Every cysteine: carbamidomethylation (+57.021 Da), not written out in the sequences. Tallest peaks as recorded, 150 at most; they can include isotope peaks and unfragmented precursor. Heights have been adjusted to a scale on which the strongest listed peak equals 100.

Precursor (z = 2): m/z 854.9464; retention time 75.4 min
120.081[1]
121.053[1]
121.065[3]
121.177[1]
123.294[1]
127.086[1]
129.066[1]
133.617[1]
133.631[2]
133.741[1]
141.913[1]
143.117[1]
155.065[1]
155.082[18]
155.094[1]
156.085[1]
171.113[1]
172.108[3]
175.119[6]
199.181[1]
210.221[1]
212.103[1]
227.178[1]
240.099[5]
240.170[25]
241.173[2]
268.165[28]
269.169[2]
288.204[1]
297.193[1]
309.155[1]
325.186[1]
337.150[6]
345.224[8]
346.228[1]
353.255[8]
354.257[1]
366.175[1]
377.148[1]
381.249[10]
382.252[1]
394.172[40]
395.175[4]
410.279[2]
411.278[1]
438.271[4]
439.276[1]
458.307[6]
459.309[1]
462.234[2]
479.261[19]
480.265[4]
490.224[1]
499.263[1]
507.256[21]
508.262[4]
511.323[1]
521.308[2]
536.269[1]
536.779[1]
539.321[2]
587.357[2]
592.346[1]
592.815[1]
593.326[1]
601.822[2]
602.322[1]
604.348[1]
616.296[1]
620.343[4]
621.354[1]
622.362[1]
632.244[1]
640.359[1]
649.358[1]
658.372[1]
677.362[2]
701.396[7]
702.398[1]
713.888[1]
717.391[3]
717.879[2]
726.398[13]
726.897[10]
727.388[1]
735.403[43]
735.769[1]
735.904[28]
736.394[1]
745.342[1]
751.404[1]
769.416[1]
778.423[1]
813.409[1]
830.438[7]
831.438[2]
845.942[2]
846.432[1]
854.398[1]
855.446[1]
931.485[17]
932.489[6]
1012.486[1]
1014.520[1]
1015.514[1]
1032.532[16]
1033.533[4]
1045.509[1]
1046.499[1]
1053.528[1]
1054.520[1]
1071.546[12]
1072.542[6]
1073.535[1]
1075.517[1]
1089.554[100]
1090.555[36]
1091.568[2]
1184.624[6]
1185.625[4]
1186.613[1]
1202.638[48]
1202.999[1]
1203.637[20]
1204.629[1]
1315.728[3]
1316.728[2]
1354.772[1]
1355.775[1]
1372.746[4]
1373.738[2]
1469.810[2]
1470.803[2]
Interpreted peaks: y10 at 1089.554 | y11 at 1202.638 | y14^2 at 735.403 | b4 at 394.172 | y10 M+1 at 1090.555 | y14^2 M+1 at 735.904 | int. PGL at 268.165 | b5 at 507.256 | y11 M+1 at 1203.637 | a5 at 479.261 | int. PG at 155.082 | y8 at 931.485 | y9 at 1032.532 | y14-18^2 at 726.398 | y10-18 at 1071.546 | int. PGLL at 381.249 | y14-18^2 M+1 at 726.897 | y3 at 345.224 | y6 at 701.396 | y7 at 830.438 | y1 at 175.119 | y11-18 at 1184.624 | y4 at 458.307 | b3 at 337.150 | y8 M+1 at 932.489 | y10-18 M+1 at 1072.542 | b2 at 240.099 | b4 M+1 at 395.175 | y9 M+1 at 1033.533 | y13 at 1372.746 | y11-18 M+1 at 1185.625 | b6 at 620.343 | b5 M+1 at 508.262 | a5 M+1 at 480.265 | int. PGLLG at 438.271 | y12 at 1315.728 | y5 at 587.357 | int. PGL M+1 at 269.169 | y12 M+1 at 1316.728 | y7 M+1 at 831.438 | b7 at 677.362 | y11^2 at 601.822 | precursor-18^2 at 845.942 | y10 M+2 at 1091.568 | y14 at 1469.810 | int. PGLLGT at 539.321 | y14 M+1 at 1470.803 | y11-18^2 at 592.815 | y6 M+1 at 702.398 | a3 at 309.155 | int. PGLL M+1 at 382.252 | a2 at 212.103 | y4 M+1 at 459.309 | int. PG-28 at 127.086 | int. LL-28 at 199.181 | a4 at 366.175 | b4-17 at 377.148 | y9-18 at 1014.520 | y12-18^2 at 649.358 | y11^2 M+1 at 602.322 | y2 at 288.204 | precursor-17^2 at 846.432 | int. PGLLG M+1 at 439.276 | a6 at 592.346 | int. GL-28 at 143.117 | y12^2 at 658.372 | int. PG M+1 at 156.085 | y10-18^2 at 536.269 | int. LL at 227.178 | y3 M+1 at 346.228 | y7-17 at 813.409 | int. GL at 171.113
Top hit: (-17.03)-QQPGLLGTTENELGLR
Match probability: 99%
Modifications: cyclisation to pyroglutamate on the N-terminus; Elemental formula: C73H121N21O26; Mass error: -0.5 ppm; Share of listed intensity explained: 87%; Bonds covered: 14 of 15; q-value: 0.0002; Source protein: Formate dehydrogenase (AO090701000046, Q2U9F8); Location: 12-27; Organism: Aspergillus oryzae; Stretches of unproven order: Q1-Q2

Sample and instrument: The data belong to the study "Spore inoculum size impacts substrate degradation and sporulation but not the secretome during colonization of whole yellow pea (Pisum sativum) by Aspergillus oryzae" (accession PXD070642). The study's record names Lathyrus oleraceus and Aspergillus oryzae RIB40. Sample details: material: aqueous extract of colonized pea; time: 7 days; medium: whole yellow pea (solid-state fermentation). Protease for the digest: trypsin. Data acquired on Orbitrap Exploris 480.